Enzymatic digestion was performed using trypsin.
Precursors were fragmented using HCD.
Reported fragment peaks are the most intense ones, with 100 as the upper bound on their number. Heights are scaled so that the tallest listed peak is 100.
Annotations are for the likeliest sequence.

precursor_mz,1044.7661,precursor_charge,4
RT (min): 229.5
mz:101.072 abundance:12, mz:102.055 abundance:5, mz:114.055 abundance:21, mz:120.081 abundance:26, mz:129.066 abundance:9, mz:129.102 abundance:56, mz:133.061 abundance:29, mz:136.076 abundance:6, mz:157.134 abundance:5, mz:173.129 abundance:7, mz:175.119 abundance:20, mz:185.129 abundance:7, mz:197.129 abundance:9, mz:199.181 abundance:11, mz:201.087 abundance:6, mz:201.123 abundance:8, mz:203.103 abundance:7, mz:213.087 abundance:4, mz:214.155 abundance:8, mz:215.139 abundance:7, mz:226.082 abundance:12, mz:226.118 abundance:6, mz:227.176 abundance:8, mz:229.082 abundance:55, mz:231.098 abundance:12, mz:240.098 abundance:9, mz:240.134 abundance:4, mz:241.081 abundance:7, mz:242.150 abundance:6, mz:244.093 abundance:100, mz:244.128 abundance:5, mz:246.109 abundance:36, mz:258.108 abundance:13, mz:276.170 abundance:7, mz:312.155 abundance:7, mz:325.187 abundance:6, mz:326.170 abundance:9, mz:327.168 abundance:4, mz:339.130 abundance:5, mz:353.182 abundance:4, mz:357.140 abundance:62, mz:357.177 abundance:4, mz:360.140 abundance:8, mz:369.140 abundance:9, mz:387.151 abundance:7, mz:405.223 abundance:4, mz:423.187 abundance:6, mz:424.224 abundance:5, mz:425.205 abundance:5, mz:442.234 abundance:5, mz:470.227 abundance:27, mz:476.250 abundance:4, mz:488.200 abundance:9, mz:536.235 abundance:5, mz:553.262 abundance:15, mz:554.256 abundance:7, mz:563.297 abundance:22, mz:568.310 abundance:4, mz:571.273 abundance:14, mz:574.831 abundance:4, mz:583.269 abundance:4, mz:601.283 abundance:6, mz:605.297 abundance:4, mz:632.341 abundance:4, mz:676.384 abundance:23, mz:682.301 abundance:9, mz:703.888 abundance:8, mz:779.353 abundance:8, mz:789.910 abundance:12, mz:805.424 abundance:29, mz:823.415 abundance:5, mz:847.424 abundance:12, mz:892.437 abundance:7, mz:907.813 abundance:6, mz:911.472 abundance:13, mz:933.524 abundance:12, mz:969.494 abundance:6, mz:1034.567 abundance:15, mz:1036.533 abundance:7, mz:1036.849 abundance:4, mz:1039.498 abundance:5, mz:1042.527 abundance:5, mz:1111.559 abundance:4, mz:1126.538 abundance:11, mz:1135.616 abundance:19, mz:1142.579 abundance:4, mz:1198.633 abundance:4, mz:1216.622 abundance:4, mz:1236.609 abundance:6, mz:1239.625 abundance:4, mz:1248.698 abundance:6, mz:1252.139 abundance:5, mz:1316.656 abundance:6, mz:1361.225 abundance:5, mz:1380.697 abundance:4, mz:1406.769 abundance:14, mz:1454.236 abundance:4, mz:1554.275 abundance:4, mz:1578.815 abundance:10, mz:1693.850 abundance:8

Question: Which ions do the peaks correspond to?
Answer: {"101.072": "immonium Q", "102.055": "immonium E", "114.055": "b1", "120.081": "immonium F", "157.134": "internal IA-CO", "173.129": "internal SL-CO", "175.119": "y1", "185.129": "internal IA", "197.129": "internal LT-H2O", "201.087": "a2", "201.123": "internal SL", "203.103": "internal TT", "213.087": "internal TE-H2O", "214.155": "internal QL-CO", "215.139": "internal LT", "229.082": "b2", "231.098": "internal TE", "240.098": "internal EQ-H2O", "242.150": "internal QL", "244.093": "internal DQ", "244.128": "internal DK", "258.108": "internal EQ", "276.170": "internal FK", "339.130": "b3-H2O", "357.140": "b3", "357.177": "internal DQL", "360.140": "internal TEE", "369.140": "internal EEQ-H2O", "387.151": "internal EEQ", "470.227": "b4", "476.250": "internal AEFK", "488.200": "internal TEEQ", "553.262": "b5-H2O", "563.297": "y5", "568.310": "y10 2+", "571.273": "b5", "676.384": "y6", "682.301": "b6-H2O", "703.888": "y13 2+", "789.910": "y15 2+", "805.424": "y7", "847.424": "y16 2+", "911.472": "y17 2+", "933.524": "y8", "969.494": "y26 3+", "1034.567": "y9", "1042.527": "y19 2+", "1135.616": "y10", "1142.579": "y21 2+", "1248.698": "y11", "1316.656": "y35 3+", "1406.769": "y13", "1578.815": "y15", "1693.850": "y16"}

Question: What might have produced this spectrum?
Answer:
1. (ac)-ADQLTEEQIAEFKEAFSLFDKDGDGTITTKELGTVMR (almost certain)

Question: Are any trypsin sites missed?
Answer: 3 altogether: after K13, K21 and K30.

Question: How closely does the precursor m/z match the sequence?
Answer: Calc. m/z 1044.7637, error +2.3 ppm.

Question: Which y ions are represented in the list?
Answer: y1, y5, y6, y7, y8, y9, y10, y11, y13, y15, y16, y17, y19, y21, y26 and y35.